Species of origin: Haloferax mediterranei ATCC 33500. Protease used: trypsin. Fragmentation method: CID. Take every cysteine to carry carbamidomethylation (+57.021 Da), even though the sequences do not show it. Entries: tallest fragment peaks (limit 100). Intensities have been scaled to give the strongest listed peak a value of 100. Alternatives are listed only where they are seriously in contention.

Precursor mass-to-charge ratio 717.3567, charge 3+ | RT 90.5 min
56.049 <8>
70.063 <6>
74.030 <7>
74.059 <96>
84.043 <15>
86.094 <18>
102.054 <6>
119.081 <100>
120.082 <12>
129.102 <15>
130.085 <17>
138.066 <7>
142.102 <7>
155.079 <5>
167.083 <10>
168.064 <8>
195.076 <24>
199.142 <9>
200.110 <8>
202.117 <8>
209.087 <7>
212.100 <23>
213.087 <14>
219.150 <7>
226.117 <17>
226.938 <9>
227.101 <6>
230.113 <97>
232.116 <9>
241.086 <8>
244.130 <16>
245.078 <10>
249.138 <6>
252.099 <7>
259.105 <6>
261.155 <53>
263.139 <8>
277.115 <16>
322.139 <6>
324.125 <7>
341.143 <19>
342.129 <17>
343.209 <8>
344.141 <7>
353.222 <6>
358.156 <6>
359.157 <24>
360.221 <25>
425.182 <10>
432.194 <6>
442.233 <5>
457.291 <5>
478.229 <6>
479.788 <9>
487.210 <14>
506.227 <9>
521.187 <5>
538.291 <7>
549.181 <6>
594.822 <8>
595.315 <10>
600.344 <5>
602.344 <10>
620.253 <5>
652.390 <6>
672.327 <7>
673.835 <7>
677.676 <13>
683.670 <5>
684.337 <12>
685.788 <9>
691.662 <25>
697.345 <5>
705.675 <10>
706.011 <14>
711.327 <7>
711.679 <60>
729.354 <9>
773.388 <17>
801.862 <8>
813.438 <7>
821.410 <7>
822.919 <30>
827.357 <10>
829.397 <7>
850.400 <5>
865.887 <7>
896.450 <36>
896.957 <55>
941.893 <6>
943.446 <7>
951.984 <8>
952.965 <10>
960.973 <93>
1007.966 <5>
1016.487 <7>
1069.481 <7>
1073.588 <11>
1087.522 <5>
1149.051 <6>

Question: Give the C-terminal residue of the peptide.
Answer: K, that is, lysine.

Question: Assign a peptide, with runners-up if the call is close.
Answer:
1. TQEFVDELDDKLDEIVNK (prob. 99%)

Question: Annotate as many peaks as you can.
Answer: y1++ = 74.059, immonium E-H2O = 84.043, immonium L/I = 86.094, immonium E = 102.054, immonium F = 120.082, y1-H2O = 129.102, y1-NH3 = 130.085, a2 = 202.117, b2-H2O = 212.100, b2-NH3 = 213.087, b2 = 230.113, y2-NH3 = 244.130, int(DE) = 245.078, y2 = 261.155, b3-H2O = 341.143, b3-NH3 = 342.129, b3 = 359.157, y3 = 360.221, a4 = 478.229, y8++ = 479.788, b4 = 506.227, y5 = 602.344, y17+++ = 683.670, parent-NH3+++ = 711.679, y13++ = 773.388, y7-NH3 = 813.438, y14++ = 822.919, y15++ = 896.450, y15++ M+1 = 896.957, y16-H2O++ = 951.984, y16++ = 960.973, y17-NH3++ = 1016.487, y9 = 1073.588